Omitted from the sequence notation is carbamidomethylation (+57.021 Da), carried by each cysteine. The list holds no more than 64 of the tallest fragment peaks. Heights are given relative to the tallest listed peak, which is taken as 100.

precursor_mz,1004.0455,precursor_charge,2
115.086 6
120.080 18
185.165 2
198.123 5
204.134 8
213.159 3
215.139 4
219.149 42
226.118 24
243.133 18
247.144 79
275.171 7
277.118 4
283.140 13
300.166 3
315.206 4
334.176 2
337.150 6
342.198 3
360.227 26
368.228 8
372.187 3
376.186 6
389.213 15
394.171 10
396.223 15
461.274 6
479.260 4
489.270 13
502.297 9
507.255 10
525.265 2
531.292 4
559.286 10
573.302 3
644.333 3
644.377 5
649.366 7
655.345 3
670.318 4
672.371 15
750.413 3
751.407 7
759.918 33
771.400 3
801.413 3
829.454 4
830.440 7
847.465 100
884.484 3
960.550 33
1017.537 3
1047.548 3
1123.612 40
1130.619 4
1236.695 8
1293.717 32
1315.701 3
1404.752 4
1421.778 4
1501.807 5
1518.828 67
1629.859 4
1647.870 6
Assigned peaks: y2 at 204.134 | y3 at 275.171 | y4 at 389.213 | y5 at 502.297 | y6 at 649.366 | y7 at 750.413 | y8 at 847.465 | y9 at 960.550 | y10 at 1123.612 | y11 at 1236.695 | y12 at 1293.717 | y13 at 1421.778 | y14 at 1518.828 | y14++ at 759.918 | y15 at 1647.870 | b2 at 247.144 | b3 at 360.227 | b4 at 489.270 | b7 at 771.400 | b8 at 884.484 | b9 at 1047.548 | y4-NH3 at 372.187 | y8-H2O at 829.454 | y8-NH3 at 830.440 | y13-NH3 at 1404.752 | y14-NH3 at 1501.807 | y14-NH3++ at 751.407 | y15-H2O at 1629.859 | a2 at 219.149 | a4 at 461.274 | internal VI-CO at 185.165 | internal PQ-CO at 198.123 | internal VI at 213.159 | internal IE-CO at 215.139 | internal PQ at 226.118 | internal IE at 243.133 | internal PQG at 283.140 | internal GLY at 334.176 | internal PQGL at 396.223 | internal PQGLY at 559.286 | internal PTFLN at 573.302 | internal PQGLYL at 672.371 | Imm-F at 120.080
Putative peptide: FVIEPQGLYLPTFLNAGK, 99%
Chemical formula: C97H147N21O25
Precursor mass error: -5.6 ppm
Matched intensity: 88%
Bond coverage: 15 of 17
Order not shown by the fragments: F1-V2, G17-K18

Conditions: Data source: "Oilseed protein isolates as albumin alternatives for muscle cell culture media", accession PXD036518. Experimental condition: organism: Brassica napus; material: rapeseed protein isolate; extract: alkaline extraction, acid precipitation, soluble at pH 7.2, ultrafiltration 3 kDa. The protease used was trypsin. Fragment spectra were generated by HCD and measured on Orbitrap Exploris 480.